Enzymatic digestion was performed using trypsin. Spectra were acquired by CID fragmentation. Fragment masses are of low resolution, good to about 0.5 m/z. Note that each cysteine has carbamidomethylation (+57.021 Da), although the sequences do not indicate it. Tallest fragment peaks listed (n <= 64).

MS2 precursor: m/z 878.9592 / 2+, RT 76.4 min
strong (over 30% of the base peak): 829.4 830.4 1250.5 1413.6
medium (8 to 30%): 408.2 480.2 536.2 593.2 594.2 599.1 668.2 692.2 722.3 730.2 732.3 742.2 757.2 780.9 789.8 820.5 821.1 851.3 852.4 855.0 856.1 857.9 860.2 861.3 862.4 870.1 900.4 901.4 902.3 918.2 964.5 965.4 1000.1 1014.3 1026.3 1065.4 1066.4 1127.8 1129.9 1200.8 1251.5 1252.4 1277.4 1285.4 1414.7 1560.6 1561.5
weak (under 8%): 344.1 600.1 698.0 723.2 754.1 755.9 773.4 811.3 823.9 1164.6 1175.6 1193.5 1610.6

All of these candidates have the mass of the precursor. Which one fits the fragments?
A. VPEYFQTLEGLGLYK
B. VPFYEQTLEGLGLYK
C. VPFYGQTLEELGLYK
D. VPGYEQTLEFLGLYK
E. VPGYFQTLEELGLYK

C, i.e. VPFYGQTLEELGLYK. The number of matched b and y ions is 8 for A, 11 for B, 17 for C, 8 for D and 14 for E.

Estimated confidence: very high
Peak annotations:
y4: 480.2
y5: 593.2
y6: 722.3
y7: 851.3
y8: 964.5
y9: 1065.4
y10: 1193.5
y11: 1250.5
y12: 1413.6
y13: 1560.6
y13²⁺: 780.9
y14²⁺: 829.4
b3: 344.1
b6: 692.2
b10: 1164.6
b11: 1277.4
b14: 1610.6
y10-H2O: 1175.6
a5: 536.2
p-H2O²⁺: 870.1
y5 isotope: 594.2
y7 isotope: 852.4
y9 isotope: 1066.4
y11 isotope: 1251.5
y12 isotope: 1414.7